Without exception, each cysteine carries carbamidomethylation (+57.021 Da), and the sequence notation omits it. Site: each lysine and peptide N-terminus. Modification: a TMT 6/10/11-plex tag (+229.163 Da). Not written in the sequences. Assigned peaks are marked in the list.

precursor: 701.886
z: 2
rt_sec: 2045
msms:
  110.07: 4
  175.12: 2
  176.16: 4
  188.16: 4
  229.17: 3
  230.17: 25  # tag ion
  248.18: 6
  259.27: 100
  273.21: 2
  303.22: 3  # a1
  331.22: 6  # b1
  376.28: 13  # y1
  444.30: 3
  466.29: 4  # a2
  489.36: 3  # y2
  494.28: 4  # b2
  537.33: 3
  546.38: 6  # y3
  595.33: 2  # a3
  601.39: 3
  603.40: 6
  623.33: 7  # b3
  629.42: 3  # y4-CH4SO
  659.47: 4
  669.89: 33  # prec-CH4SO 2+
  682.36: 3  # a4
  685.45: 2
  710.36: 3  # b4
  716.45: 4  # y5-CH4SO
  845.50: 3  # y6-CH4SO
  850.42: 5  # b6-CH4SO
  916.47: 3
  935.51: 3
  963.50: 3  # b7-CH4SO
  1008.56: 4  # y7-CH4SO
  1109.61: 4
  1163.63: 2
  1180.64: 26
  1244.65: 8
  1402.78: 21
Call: TYESM(+15.99)GIK
Estimated confidence: 90%
Backbone bonds with an ion: 7 of 7; From protein: Spore protein YkvP (ykvP, O31681); Position in protein: 115-122; Stretches of unproven order: none

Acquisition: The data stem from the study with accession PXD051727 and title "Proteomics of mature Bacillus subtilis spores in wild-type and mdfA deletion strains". The analysed material came from Bacillus subtilis PY79. Digestion of the proteins employed trypsin. Spectra from Orbitrap Fusion.